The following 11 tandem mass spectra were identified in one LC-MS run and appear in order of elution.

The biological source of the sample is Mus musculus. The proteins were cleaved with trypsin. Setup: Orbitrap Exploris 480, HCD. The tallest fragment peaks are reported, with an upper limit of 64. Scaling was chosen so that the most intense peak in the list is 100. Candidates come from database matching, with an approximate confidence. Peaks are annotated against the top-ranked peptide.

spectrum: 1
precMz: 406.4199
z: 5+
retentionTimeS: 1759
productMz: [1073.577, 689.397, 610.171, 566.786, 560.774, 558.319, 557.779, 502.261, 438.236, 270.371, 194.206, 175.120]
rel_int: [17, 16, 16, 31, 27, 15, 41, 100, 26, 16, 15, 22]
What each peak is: 175.120 y1 +R, 689.397 y5, 438.236 y7++ +GE, 502.261 y9++ +GA, 566.786 y10++ +E, 557.779 y10-H2O++
Proposed sequence: IKPAATSQVEGAGEKEKER, probability 90%

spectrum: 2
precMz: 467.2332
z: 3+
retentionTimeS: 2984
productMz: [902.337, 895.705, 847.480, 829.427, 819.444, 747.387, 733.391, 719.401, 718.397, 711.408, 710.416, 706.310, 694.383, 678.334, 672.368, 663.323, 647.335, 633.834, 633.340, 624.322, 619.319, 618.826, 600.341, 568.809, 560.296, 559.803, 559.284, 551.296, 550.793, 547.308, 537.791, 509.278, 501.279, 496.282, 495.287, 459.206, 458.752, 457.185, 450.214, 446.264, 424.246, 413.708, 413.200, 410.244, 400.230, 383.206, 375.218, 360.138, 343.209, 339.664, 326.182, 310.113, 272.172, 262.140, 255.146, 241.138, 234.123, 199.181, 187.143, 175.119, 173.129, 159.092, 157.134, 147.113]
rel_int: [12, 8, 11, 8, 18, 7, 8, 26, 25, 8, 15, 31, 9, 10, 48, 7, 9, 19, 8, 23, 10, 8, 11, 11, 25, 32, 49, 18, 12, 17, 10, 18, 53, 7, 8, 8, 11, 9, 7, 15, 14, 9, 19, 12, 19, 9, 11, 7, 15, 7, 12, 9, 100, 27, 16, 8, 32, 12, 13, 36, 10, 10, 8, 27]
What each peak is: 147.113 y1 +K, 262.140 y2 +D, 375.218 y3 +I, 446.264 y4 +A, 547.308 y5 +T, 694.383 y6 +F, 618.826 y10++, 706.310 b5
Proposed sequence: YERQEFTAIDK, probability 90%

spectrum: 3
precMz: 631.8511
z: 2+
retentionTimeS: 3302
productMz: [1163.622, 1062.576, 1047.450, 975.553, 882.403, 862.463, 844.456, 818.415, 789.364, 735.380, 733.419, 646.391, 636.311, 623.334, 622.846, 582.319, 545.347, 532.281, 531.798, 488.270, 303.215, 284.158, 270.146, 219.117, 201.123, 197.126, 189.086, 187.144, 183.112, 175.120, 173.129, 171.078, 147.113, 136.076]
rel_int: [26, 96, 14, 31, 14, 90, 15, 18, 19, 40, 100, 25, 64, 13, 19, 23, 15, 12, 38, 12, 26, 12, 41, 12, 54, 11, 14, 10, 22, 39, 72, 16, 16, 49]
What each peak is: 175.120 y1 +R, 303.215 y2 +K, 545.347 y4 +LE, 646.391 y5 +T, 733.419 y6 +S, 862.463 y7 +E, 975.553 y8 +L, 488.270 y8++, 1062.576 y9 +S, 531.798 y9++, 1163.622 y10 +T, 582.319 y10++, 201.123 b2 +VT, 844.456 y7-H2O, 183.112 b2-H2O, 270.146 b3-H2O, 173.129 a2, 622.846 precursor-H2O++, 623.334 precursor-NH3++, 171.078 int TS-H2O, 189.086 int TS
Proposed sequence: VTSLESTLEKR, probability 99%

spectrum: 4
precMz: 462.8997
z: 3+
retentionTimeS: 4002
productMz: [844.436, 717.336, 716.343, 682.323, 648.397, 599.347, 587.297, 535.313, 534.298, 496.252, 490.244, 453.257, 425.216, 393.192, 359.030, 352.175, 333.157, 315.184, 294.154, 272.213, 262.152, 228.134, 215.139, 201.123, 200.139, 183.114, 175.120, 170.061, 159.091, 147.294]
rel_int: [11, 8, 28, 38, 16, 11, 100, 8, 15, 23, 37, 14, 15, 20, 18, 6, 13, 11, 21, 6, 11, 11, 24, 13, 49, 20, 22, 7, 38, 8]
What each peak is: 175.120 y1 +R, 393.192 y3 +SM, 490.244 y4 +P, 587.297 y5 +P, 294.154 y5++, 716.343 y6 +E, 844.436 y7 +K, 228.134 b2 +NL, 200.139 a2, 315.184 int WK, 159.091 imm. W
Proposed sequence: NLEWKEPPSMR, probability 99%

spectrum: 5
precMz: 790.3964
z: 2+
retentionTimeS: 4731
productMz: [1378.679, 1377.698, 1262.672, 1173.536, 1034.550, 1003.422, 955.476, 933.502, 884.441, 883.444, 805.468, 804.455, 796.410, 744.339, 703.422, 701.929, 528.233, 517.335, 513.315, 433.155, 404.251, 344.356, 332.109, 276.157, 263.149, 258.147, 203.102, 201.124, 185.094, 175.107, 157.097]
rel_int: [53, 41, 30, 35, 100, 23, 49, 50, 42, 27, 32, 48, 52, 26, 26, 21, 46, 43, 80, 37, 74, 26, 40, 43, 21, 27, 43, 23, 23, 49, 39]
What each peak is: 276.157 y2 +EK, 404.251 y3 +K, 517.335 y4 +L, 703.422 y5 +W, 804.455 y6 +T, 933.502 y7 +E, 1034.550 y8 +T, 1262.672 y10 +DL, 1377.698 y11 +D, 203.102 b2 +TT, 433.155 b4 +DD, 258.147 y2-H2O, 185.094 b2-H2O, 528.233 b5-H2O, 175.107 a2, 332.109 int TDD
Proposed sequence: TTDDLTETWLKEK, probability 99%

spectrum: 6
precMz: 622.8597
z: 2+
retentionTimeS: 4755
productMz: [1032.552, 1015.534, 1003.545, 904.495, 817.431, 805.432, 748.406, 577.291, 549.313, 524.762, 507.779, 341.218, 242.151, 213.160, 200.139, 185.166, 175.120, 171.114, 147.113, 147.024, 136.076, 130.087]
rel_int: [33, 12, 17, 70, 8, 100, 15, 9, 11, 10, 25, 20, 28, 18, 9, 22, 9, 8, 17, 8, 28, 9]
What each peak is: 175.120 y1 +R, 549.313 y4 +FQV, 748.406 y6 +AQ, 805.432 y7 +G, 904.495 y8 +V, 1032.552 y9 +Q, 213.160 b2 +VL, 341.218 b3 +Q, 1015.534 y9-NH3, 185.166 a2, 242.151 int LQ
Proposed sequence: VLQVGAQFQVR, probability 99%

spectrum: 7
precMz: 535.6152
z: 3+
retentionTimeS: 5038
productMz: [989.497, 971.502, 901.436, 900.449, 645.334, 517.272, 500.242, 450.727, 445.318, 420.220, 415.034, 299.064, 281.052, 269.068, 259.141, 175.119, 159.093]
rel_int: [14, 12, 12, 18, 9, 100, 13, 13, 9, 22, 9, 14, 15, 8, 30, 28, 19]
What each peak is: 175.119 y1 +R, 420.220 y4 +GST, 517.272 y5 +P, 259.141 y5++, 989.497 b10, 500.242 y5-NH3, 450.727 y9-NH3++, 645.334 y13-H2O++, 900.449 b9-H2O
Proposed sequence: LPSVGFSETAVPGSTR, probability 90%

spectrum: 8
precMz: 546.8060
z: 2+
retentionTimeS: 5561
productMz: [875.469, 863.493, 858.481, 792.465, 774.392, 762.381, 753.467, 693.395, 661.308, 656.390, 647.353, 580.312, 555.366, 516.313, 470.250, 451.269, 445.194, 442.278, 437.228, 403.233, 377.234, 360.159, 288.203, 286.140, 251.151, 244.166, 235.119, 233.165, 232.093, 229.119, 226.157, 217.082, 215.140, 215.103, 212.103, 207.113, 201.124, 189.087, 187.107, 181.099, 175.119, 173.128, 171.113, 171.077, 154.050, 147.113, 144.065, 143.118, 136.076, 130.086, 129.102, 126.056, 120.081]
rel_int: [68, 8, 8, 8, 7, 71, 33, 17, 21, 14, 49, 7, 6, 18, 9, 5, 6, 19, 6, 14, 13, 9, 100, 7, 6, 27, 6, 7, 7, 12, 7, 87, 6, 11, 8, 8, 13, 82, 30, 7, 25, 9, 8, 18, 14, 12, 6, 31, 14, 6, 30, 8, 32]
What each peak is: 175.119 y1 +R, 288.203 y2 +L, 451.269 y3 +Y, 580.312 y4 +E, 693.395 y5 +L, 792.465 y6 +V, 863.493 y7 +A, 212.103 b3-H2O, 136.076 imm. Y
Proposed sequence: GTAAVLEYLR, probability 99%

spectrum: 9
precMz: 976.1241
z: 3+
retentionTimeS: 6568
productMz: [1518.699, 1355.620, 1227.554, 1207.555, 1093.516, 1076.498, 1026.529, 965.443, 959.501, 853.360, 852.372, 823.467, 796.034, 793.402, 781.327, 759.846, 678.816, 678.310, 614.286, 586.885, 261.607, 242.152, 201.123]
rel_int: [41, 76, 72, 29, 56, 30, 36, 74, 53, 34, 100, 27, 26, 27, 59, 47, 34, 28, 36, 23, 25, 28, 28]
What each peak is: 781.327 y6, 852.372 y7 +A, 965.443 y8 +I, 1093.516 y9 +Q, 1227.554 b10, 614.286 b10++, 1355.620 b11 +Q, 678.310 b11++, 1518.699 b12 +Y, 759.846 b12++, 201.123 a2, 242.152 int IQ, 678.816 b11++ isotope
Proposed sequence: DLNLERDNQEQYTTIQIANMMEEK, probability 90%

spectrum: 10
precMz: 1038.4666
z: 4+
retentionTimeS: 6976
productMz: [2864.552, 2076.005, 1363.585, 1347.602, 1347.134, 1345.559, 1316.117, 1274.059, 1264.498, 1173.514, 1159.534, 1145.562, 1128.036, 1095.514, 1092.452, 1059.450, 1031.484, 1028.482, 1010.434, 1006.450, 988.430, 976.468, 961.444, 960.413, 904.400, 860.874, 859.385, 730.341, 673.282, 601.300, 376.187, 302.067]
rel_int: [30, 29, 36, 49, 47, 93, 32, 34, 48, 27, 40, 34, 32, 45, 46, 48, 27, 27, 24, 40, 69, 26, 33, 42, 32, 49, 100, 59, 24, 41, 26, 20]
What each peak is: 904.400 y7, 1092.452 y9 +GM, 1264.498 y11 +GD, 1363.585 y12 +V, 960.413 y17++, 1159.534 y21++, 1347.134 y24++ +FDI, 1031.484 y28+++, 601.300 b5, 730.341 b6 +E, 859.385 b7 +E, 988.430 b8 +E, 1059.450 b9 +A, 1173.514 b10 +N, 1345.559 b12 +GD, 673.282 b12++, 860.874 b15++ +IFD, 376.187 int DIF
Proposed sequence: SRDEIEEEANGDIFDIEIGVSDPEKVGDGMNAYM(+15.99)AYR, probability 85%

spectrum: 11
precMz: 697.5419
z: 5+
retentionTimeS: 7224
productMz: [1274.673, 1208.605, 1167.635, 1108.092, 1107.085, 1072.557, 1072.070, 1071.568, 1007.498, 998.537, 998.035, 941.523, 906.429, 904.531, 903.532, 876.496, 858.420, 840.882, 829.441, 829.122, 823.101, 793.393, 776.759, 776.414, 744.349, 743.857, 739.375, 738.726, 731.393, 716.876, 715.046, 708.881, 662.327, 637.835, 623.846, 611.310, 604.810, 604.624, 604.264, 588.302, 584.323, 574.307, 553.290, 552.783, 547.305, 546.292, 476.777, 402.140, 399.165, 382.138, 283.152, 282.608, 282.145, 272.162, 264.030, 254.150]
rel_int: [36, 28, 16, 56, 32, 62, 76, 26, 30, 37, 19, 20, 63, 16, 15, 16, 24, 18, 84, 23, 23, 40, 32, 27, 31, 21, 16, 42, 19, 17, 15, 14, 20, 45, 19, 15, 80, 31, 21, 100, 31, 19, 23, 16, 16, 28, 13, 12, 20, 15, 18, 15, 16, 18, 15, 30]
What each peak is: 546.292 y5, 1208.605 y10, 604.810 y10++, 662.327 y11++ +D, 743.857 y12++ +Y, 793.393 y13++ +V, 906.429 y15++ +PE, 604.624 y15+++, 1007.498 b9, 552.783 b10++ +P, 588.302 b11++ +A, 1274.673 b12 +V, 637.835 b12++, 399.165 int WPD, 604.264 int PEVYD
Proposed sequence: ISIFGTHHNPAVWPDPEVYDPFRFDADNVK, probability 90%